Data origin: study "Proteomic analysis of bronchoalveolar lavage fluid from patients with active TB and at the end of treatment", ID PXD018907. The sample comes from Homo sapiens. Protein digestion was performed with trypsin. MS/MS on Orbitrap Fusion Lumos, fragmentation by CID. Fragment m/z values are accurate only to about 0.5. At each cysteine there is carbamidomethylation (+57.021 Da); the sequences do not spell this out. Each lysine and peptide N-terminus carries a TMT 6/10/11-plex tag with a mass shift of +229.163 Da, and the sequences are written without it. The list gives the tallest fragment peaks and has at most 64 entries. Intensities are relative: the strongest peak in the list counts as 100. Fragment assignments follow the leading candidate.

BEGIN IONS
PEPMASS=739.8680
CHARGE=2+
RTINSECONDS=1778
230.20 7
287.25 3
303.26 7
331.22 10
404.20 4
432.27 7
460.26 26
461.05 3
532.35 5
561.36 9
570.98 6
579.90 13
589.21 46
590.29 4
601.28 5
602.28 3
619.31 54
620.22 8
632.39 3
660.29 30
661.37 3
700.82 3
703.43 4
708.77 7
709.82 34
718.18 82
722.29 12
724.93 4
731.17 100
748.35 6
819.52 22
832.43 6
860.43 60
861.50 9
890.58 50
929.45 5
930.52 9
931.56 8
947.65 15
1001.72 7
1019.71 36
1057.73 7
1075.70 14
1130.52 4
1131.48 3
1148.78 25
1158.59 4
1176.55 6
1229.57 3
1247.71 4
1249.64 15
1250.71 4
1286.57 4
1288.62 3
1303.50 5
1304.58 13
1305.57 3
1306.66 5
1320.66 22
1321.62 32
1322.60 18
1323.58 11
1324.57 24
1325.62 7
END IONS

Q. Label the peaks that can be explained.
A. 404.20 y4, 532.35 y5, 619.31 y6, 748.35 y7, 819.52 y8, 890.58 y9, 1019.71 y10, 331.22 b1, 460.26 b2, 589.21 b3, 660.29 b4, 860.43 b6, 947.65 b7, 1075.70 b8, 1176.55 b9, 1247.71 b10, 1304.58 b11, 601.28 y6-H2O, 1130.52 y11-H2O, 929.45 b7-H2O, 1158.59 b9-H2O, 1229.57 b10-H2O, 1286.57 b11-H2O, 432.27 a2, 561.36 a3, 632.39 a4, 703.43 a5, 832.43 a6, 731.17 precursor-H2O^2, 590.29 b3 13C, 620.22 y6 13C, 661.37 b4 13C, 861.50 b6 13C, 1305.57 b11 13C

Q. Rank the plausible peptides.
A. {"TEEAAESQTAGR": "secure, 99%"}